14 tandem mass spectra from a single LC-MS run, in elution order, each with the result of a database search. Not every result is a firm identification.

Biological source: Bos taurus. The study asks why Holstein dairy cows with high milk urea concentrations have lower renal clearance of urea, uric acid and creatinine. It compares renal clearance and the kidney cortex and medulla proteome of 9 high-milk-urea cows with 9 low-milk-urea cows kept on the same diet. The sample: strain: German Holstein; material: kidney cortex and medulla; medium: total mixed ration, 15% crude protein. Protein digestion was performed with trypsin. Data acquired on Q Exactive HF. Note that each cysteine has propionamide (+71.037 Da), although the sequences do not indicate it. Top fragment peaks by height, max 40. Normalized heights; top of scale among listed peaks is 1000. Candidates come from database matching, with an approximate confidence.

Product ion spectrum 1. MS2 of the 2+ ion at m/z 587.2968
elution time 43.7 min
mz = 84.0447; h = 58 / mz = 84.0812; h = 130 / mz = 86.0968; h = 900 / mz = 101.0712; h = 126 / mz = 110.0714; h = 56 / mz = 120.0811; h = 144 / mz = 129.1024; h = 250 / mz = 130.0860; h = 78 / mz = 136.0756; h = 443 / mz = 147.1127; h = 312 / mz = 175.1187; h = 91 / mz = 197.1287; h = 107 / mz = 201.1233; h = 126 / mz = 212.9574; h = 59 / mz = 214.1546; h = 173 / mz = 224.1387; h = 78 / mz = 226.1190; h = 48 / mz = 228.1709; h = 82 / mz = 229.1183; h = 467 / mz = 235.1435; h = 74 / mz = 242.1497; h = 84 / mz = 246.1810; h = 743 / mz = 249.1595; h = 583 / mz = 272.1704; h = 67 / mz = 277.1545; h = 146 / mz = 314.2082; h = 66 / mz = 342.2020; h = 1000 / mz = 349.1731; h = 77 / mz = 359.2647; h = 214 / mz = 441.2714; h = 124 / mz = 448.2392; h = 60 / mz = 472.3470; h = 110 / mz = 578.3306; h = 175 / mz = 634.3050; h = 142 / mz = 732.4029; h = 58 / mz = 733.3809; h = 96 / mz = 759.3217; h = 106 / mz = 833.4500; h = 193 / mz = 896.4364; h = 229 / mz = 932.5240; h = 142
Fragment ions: Imm-K-NH3 (84.0812), Imm-L/I (86.0968), y1-H2O (129.1024), y1-NH3 (130.0860), Imm-Y (136.0756), y1 (147.1127), a2 (249.1595), b2 (277.1545), y3 (349.1731), y4 (448.2392), y6 (634.3050), y8 (896.4364)
Sequence: YIYVADVSDK picked at isotope +1
Confidence: firm
Elemental formula: C54H81N11O18
Matched intensity: 41%
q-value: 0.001

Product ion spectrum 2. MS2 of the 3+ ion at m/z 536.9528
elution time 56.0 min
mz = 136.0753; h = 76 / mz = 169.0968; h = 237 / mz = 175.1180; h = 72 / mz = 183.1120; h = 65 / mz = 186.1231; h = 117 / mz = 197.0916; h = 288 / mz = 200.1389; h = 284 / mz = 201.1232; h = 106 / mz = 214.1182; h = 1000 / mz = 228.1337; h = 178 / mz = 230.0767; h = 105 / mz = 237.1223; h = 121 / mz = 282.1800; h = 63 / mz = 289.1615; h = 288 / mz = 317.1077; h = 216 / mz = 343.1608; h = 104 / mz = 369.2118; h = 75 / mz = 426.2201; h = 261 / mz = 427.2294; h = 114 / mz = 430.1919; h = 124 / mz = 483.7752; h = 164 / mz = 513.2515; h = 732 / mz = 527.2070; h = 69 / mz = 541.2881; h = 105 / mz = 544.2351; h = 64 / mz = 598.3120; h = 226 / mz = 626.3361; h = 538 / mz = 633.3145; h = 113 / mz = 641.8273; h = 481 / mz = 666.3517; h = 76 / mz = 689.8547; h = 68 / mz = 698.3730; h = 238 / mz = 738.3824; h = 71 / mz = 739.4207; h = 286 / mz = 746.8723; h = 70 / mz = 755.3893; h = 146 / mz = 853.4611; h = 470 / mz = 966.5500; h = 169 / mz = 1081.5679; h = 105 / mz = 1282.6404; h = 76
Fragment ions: y1 (175.1180), internal-LS-H2O (183.1120), a2 (186.1231), b2-NH3 (197.0916), internal-NL-CO (200.1389), internal-LS (201.1232), b2 (214.1182), internal-NL (228.1337), internal-ND (230.0767), y3 (289.1615), internal-SND (317.1077), internal-NDL (343.1608), y4 (426.2201), y8^2+ (427.2294), internal-LSND (430.1919), y9^2+ (483.7752), y5 (513.2515), y10^2+ (541.2881), y11^2+ (598.3120), y6 (626.3361), y12-NH3^2+ (633.3145), y12^2+ (641.8273), y13-NH3^2+ (689.8547), y13^2+ (698.3730), b7-H2O (738.3824), y7 (739.4207), y14-NH3^2+ (746.8723), y14^2+ (755.3893), y8 (853.4611), y9 (966.5500), y10 (1081.5679), y12 (1282.6404)
Sequence: VNLSNDLNLLSHGGR
Confidence: firm
Elemental formula: C67H113N23O23
Matched intensity: 90%
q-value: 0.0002

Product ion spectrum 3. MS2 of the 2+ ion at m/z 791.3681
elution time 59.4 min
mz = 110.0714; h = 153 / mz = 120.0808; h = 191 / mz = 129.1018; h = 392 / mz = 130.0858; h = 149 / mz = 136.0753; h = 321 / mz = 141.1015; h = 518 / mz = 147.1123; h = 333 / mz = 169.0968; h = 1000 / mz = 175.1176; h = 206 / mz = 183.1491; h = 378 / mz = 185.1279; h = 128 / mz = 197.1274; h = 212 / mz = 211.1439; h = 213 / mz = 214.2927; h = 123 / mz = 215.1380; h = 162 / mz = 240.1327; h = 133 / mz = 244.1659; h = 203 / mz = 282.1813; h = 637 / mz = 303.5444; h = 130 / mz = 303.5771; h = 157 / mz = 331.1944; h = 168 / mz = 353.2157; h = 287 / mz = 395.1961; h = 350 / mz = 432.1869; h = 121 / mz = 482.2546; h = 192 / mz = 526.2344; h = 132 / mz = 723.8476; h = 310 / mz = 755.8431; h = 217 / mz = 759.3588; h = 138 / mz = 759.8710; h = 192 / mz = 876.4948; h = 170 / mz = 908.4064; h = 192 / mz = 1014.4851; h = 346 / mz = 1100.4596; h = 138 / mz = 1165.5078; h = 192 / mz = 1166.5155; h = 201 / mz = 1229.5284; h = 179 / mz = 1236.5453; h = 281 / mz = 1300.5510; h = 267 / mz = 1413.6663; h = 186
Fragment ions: y1-H2O (129.1018), y1-NH3 (130.0858), a2 (141.1015), y1 (147.1123), b2 (169.0968), internal-PL-CO (183.1491), internal-LA (185.1279), internal-PL (211.1439), b3 (282.1813), y3-CH4SO (331.1944), b4 (353.2157), y3 (395.1961), b5 (482.2546), y4 (526.2344), y12-CH4SO^2+ (723.8476), y12^2+ (755.8431), y8 (1100.4596), y9-CH4SO (1165.5078), y9-CH4SO isotope (1166.5155), y9 (1229.5284), y10-CH4SO (1236.5453), y10 (1300.5510), y11 (1413.6663)
Sequence: APLAEQW(+31.99)DLMTM(+15.99)K
Confidence: fair
Other contenders: APLAEQW(+31.99)DLM(+15.99)TMK (speculative)
These differ only in where the modification sits.

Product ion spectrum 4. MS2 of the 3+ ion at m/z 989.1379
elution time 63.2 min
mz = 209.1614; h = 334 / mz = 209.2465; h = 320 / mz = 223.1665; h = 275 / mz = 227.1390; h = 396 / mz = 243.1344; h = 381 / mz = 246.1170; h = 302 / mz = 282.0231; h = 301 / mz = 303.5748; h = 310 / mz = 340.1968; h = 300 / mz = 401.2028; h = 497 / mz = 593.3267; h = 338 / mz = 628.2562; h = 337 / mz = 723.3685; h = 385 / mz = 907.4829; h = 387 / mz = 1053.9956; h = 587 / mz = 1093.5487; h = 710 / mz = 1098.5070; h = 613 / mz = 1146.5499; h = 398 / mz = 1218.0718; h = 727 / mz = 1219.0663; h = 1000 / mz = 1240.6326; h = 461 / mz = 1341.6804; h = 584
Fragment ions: b4 (401.2028), y6 (723.3685), y8 (907.4829), y10 (1093.5487), y23^2+ (1218.0718), y11 (1240.6326), y12 (1341.6804)
Sequence: TGIEQGSNAGYLSESQTFGELAMTKESK picked at isotope +2
Confidence: good
Elemental formula: C125H199N33O48S
Matched intensity: 38%
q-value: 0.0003

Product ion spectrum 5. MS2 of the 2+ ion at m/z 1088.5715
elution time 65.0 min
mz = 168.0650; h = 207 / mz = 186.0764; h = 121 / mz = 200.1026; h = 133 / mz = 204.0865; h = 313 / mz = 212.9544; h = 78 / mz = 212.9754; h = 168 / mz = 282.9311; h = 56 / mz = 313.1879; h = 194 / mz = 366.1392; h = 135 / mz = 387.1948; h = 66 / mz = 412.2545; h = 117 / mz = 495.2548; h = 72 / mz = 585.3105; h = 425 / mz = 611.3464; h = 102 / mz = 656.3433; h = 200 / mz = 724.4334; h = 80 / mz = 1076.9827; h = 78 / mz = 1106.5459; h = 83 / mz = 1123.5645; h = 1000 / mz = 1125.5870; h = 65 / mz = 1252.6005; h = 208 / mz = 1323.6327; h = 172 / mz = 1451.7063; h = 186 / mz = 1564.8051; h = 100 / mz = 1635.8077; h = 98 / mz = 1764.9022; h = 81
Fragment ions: b2 (200.1026), b3 (313.1879), b4 (412.2545), y5 (585.3105), b6 (611.3464), y6 (656.3433), b7 (724.4334), y10-NH3 (1106.5459), y10 (1123.5645), y11 (1252.6005), y12 (1323.6327), y13 (1451.7063), y14 (1564.8051), y15 (1635.8077)
Sequence: AQLVQALQAEPPSWAPGQQR picked at isotope +1
Confidence: firm
Elemental formula: C96H151N29O29
Matched intensity: 68%
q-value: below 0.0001

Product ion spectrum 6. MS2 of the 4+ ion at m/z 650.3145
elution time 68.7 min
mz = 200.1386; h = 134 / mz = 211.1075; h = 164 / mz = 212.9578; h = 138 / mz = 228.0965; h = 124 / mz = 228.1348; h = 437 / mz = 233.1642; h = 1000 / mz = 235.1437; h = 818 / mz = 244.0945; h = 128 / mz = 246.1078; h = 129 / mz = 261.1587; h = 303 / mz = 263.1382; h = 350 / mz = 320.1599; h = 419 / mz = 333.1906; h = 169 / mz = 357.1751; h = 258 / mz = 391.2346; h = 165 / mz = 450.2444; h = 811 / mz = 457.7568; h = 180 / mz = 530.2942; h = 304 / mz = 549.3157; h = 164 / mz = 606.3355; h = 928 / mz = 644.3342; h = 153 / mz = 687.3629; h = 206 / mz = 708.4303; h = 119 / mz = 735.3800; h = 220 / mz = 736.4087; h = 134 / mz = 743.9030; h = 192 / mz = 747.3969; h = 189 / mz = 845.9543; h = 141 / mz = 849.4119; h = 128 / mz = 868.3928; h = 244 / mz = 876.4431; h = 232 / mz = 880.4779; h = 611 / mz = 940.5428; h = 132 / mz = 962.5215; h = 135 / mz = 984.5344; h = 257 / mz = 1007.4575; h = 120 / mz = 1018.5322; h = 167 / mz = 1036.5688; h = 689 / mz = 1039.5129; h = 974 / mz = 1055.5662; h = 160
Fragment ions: a2 (200.1386), b2-NH3 (211.1075), b2 (228.1348), b3 (357.1751), y3 (450.2444), y4 (549.3157), y5 (606.3355), y6 (735.3800), y7 (849.4119)
Sequence: VQEAPIEEHWIIECNEGVFQR picked at isotope +1
Confidence: good
Other contenders: VQEAPIEEHWIIECN(+0.98)EGVFQR (speculative)
Deamidation and a 13C precursor both add about 1 Da.
Elemental formula: C115H173N31O36S
Matched intensity: 26%
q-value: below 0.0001

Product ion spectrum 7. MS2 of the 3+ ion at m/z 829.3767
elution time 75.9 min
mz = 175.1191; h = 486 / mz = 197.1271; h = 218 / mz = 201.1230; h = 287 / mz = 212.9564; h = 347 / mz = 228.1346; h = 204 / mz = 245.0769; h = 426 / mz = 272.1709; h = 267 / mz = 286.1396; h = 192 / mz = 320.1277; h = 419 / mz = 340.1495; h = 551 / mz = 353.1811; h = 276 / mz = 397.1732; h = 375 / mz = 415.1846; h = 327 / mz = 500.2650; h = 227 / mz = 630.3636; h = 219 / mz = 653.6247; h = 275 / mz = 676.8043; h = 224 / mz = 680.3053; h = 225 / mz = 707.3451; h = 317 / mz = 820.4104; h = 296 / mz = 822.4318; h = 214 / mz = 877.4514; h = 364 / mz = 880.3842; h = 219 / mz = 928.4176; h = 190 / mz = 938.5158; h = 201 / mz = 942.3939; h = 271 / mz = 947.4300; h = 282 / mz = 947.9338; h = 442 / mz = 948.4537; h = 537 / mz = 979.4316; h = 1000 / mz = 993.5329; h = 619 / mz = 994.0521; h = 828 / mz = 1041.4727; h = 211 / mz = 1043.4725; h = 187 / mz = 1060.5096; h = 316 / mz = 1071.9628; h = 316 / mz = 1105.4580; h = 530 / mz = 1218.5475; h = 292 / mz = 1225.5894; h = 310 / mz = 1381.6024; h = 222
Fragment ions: y1 (175.1191), b2 (245.0769), internal-DLG (286.1396), b3-H2O (340.1495), b4-H2O (397.1732), b4 (415.1846), y5 (680.3053), y13^2+ (880.3842), y7 (942.3939), y15-CH4SO^2+ (947.4300), y15-CH4SO^2+ isotope (947.9338), y15^2+ (979.4316), y8 (1105.4580), y9 (1218.5475), y10 (1381.6024)
Sequence: EDLGLPTTNYYIYFDKDM(+15.99)DR picked at isotope +1
Confidence: firm
Elemental formula: C111H161N25O38S
Matched intensity: 43%
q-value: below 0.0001

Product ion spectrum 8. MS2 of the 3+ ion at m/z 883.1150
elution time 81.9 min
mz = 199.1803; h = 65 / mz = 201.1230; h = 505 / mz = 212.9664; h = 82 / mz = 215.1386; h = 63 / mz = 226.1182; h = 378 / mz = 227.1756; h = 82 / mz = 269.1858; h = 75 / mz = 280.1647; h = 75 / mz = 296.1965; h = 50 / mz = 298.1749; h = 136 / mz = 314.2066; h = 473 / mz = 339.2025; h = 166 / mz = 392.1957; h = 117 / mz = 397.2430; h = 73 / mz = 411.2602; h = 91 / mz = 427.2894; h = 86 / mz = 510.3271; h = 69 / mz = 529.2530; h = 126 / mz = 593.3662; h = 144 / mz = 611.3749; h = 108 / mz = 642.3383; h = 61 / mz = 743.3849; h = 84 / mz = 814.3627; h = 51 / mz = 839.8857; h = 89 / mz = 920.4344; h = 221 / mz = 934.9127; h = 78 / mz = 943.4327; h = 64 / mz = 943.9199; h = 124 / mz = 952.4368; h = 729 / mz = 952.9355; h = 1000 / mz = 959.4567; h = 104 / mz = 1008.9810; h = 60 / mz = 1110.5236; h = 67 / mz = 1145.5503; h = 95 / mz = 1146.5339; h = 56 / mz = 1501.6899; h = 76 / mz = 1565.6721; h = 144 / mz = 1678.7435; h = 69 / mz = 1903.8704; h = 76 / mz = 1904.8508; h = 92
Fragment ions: internal-LL-CO (199.1803), b2 (201.1230), internal-LT (215.1386), internal-PQ (226.1182), internal-LL (227.1756), b3-H2O (296.1965), b3 (314.2066), internal-IPQ (339.2025), y3 (392.1957), b4 (427.2894), b5-H2O (510.3271), y4 (529.2530), b6-H2O (611.3749), y5 (642.3383), y6 (743.3849), y14^2+ (839.8857), y16-CH4SO^2+ (920.4344), y16-H2O^2+ (943.4327), y16-NH3^2+ (943.9199), y16^2+ (952.4368), y16^2+ isotope (952.9355), y8 (959.4567), y17^2+ (1008.9810), y9 (1145.5503), y13 (1565.6721), y14 (1678.7435), y16 (1903.8704)
Sequence: SLLLTTIPQIGSM(+15.99)EWSETLHNMK picked at isotope +2
Confidence: good
Elemental formula: C116H189N29O37S2
Matched intensity: 83%
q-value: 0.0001

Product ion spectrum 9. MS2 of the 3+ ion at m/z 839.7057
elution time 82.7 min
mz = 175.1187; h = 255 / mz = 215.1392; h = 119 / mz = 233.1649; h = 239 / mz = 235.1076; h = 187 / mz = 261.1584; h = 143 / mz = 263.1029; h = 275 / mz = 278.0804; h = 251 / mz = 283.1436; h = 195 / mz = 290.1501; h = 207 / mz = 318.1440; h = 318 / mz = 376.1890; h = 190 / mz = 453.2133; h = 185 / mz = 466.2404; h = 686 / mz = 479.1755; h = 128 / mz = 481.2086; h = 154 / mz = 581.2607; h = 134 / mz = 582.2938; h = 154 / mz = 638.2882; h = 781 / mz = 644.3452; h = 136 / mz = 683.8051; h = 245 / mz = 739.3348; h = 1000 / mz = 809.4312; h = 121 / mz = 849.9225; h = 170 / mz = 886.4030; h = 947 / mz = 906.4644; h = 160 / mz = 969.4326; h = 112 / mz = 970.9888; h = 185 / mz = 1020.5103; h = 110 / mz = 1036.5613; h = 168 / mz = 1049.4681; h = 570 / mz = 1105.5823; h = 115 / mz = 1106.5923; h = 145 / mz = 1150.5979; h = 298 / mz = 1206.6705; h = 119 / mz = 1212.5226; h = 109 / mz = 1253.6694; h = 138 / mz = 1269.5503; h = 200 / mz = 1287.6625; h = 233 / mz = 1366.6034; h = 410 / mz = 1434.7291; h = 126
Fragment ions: y1 (175.1187), a2 (233.1649), internal-AY (235.1076), b2 (261.1584), internal-YPG (318.1440), b3 (376.1890), y4 (466.2404), internal-YPGY (481.2086), y5 (581.2607), y6 (638.2882), y12^2+ (683.8051), y7 (739.3348), b7 (886.4030), b8-H2O (969.4326), y9 (1049.4681), y10 (1212.5226), y11 (1269.5503), y12 (1366.6034)
Sequence: FLDAYFETYPGYYFTGDGAYR picked at isotope +1
Confidence: firm
Elemental formula: C122H154N24O35
Matched intensity: 64%
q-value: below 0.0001

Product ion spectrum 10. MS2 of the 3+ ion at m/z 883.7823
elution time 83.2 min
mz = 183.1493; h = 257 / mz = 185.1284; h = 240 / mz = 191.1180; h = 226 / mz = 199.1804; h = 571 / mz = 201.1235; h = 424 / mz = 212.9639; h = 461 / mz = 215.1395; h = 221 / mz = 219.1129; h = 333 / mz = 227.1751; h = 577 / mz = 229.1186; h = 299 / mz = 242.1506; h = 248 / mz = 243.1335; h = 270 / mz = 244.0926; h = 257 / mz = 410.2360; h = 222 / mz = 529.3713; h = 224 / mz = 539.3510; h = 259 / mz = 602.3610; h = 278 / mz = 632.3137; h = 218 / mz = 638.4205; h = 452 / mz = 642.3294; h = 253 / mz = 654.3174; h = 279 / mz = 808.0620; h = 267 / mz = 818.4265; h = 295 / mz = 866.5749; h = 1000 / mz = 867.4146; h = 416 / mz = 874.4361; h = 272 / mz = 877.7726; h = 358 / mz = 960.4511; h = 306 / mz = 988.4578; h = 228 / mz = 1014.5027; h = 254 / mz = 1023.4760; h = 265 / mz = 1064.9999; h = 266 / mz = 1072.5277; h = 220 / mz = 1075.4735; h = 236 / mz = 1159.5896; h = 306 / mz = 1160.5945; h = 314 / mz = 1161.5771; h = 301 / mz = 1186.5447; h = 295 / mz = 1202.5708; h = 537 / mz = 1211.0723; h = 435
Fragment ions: b6 (642.3294), y5 (654.3174), y8 (867.4146), precursor-H2O^3+ (877.7726), y9 (1014.5027), y11 (1186.5447)
Sequence: AALEAWPALQIAVEN(+0.98)GFGGVYSQEK
Confidence: tentative
Other contenders: AALEAWPALQIAVENGFGGVYSQEK picked at isotope +1 (speculative)
Deamidation and a 13C precursor both add about 1 Da.

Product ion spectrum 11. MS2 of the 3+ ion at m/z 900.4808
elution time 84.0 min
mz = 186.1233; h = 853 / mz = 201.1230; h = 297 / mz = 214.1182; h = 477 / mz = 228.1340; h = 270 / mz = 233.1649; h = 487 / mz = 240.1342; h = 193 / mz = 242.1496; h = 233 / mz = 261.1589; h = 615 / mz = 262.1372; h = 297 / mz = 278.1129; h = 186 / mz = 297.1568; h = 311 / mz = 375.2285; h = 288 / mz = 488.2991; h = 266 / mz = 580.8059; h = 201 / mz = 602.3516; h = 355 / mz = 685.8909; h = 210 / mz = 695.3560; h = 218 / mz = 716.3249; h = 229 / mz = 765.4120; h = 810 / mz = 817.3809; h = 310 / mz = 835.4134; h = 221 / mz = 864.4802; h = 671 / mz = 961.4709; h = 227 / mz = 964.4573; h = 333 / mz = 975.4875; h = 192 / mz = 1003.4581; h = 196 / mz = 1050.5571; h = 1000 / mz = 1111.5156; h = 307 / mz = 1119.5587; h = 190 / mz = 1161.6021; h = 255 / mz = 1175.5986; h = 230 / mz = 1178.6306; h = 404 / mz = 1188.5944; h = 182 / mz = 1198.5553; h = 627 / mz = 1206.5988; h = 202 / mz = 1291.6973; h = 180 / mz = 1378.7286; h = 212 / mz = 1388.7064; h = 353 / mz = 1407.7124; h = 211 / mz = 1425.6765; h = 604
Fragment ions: a2 (186.1233), internal-VT (201.1230), b2 (214.1182), internal-NI (228.1340), internal-IQ (242.1496), y2 (262.1372), internal-YN (278.1129), b3-H2O (297.1568), y3 (375.2285), y4 (488.2991), y9-H2O^2+ (580.8059), y5 (602.3516), b13-NH3^2+ (695.3560), y6 (765.4120), y7 (864.4802), y8 (1050.5571), b10 (1119.5587), y9-NH3 (1161.6021), y9 (1178.6306), b11-H2O (1188.5944), b11 (1206.5988), y10 (1291.6973), y11 (1378.7286), b13-H2O (1388.7064)
Sequence: NVTLPHLESQSLSIQWVYNILDK picked at isotope +2
Confidence: firm
Elemental formula: C123H193N31O37
Matched intensity: 63%
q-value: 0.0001

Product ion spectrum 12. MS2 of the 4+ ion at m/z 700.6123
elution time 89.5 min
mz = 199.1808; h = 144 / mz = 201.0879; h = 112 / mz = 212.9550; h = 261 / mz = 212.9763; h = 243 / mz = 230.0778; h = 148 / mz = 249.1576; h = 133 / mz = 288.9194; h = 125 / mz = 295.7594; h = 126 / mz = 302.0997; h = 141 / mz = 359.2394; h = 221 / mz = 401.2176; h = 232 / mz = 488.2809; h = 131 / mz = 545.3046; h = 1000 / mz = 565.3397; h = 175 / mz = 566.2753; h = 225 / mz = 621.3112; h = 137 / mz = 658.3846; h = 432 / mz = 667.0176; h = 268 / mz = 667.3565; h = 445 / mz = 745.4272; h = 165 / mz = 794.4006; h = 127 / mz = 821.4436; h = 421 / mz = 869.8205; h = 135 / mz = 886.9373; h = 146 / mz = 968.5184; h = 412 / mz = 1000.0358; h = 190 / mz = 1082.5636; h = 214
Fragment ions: internal-AE (201.0879), y3 (359.2394), y4 (488.2809), y5 (545.3046), b5-NH3 (565.3397), y6 (658.3846), b6 (745.4272), y7 (821.4436), y8 (968.5184)
Sequence: QILNLYAEENAIEDTIFYLGEALR picked at isotope +1
Confidence: good
Elemental formula: C127H196N30O41
Matched intensity: 47%
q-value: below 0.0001

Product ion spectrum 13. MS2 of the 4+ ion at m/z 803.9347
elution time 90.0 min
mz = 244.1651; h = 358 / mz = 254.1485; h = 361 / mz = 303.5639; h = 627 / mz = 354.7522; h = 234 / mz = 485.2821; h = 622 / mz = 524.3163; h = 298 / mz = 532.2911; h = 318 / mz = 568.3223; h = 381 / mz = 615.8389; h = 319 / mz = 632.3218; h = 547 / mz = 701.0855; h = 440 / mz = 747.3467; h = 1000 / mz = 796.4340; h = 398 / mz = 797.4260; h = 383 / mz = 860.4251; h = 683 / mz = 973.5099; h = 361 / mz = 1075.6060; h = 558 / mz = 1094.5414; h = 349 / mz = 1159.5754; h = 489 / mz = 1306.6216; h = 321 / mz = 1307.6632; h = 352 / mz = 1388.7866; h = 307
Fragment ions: internal-PGV (254.1485), y4 (485.2821), y5-CH4SO (568.3223), y5 (632.3218), y6 (747.3467), y7-CH4SO (796.4340), y7 (860.4251), y8 (973.5099), b11 (1075.6060), y10 (1159.5754), y11 (1306.6216), b14 (1388.7866)
Sequence: GAALATLIHQVLEAPGVYVFGELLDM(+15.99)PNVR picked at isotope +3
Confidence: good
Elemental formula: C146H233N37O42S
Matched intensity: 62%
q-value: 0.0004

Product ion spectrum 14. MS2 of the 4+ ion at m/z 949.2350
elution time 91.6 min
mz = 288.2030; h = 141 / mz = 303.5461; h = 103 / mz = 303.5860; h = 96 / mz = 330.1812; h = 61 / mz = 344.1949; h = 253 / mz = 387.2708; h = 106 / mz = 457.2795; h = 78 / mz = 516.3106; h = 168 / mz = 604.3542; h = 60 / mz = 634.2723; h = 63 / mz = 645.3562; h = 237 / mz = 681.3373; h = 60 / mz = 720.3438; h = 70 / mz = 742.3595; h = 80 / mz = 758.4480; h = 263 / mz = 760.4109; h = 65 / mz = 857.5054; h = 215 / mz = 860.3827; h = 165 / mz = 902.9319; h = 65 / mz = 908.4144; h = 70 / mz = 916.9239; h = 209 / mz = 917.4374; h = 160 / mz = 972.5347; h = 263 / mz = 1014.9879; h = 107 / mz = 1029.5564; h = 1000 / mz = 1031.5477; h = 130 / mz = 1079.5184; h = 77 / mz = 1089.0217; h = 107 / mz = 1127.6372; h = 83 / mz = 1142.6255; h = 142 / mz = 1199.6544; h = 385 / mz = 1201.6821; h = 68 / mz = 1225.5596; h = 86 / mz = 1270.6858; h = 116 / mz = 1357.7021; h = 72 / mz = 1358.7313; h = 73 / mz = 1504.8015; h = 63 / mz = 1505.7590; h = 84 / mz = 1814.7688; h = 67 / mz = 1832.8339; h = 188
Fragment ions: y2 (288.2030), internal-PVF (344.1949), y3 (387.2708), internal-IPVF (457.2795), y4 (516.3106), y5 (645.3562), y6 (758.4480), y7 (857.5054), b14^2+ (860.3827), b15-NH3^2+ (908.4144), b15^2+ (916.9239), y8 (972.5347), b17^2+ (1014.9879), y9 (1029.5564), b18-H2O^2+ (1079.5184), y10 (1142.6255), y11 (1199.6544), b10-H2O (1225.5596), y12 (1270.6858), y14 (1504.8015), b15 (1832.8339)
Sequence: EGYENFFDKLQQYGIPVFIFSAGIGDVLEEVIR picked at isotope +1
Confidence: good
Elemental formula: C178H262N40O52
Matched intensity: 73%
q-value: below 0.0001